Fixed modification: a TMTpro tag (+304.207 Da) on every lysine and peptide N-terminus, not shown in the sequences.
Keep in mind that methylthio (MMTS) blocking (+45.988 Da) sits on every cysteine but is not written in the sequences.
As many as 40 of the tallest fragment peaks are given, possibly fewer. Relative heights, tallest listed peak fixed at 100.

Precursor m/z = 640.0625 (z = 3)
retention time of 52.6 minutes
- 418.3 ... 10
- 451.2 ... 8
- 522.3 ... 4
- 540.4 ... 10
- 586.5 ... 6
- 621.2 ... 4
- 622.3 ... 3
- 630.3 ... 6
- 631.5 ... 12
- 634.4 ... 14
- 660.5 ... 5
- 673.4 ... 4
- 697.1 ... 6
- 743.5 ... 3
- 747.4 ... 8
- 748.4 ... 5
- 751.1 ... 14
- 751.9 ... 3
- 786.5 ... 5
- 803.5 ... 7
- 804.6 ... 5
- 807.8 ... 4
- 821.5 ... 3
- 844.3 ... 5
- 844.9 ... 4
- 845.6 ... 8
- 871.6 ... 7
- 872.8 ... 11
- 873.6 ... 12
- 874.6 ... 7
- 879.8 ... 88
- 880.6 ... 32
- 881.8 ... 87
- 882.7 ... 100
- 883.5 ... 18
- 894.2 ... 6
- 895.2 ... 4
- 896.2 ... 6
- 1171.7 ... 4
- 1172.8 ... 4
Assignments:
634.4  precursor-18^3
751.1  y11^2
872.8  b11^2
418.3  b1
747.4  b4
803.5  y4
586.5  y8^2
786.5  y4-17
748.4  b4 isotope
660.5  b3
1171.7  y8
Assignment: LNQSPSLAPVKR
Estimated confidence: probable
Mods: only the fixed ones
Formula: C73[13C]14H150N20[15N]4O23
Monoisotopic mass: 1917.1657 Da
Precursor error: -0.0 ppm
Intensity explained: 16%
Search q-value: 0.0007
Organism: Homo sapiens
Precursor neutral mass: 1917.166 Da
Residues the ladder does not order: N2-Q3, P5-A8, P9-K11

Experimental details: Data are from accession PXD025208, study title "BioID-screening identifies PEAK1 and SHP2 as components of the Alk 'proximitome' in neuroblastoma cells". The sample under study is from Homo sapiens. Experimental condition: strain: neuroblastoma cell line expressing inducible ALK-BirA*; material: cells; extract: streptavidin pull-down of biotinylated proteins. Peptides were produced with trypsin as the protease. Fragmentation by CID; spectra measured on Orbitrap Fusion Lumos. Expect fragment mass errors of up to 0.5 m/z.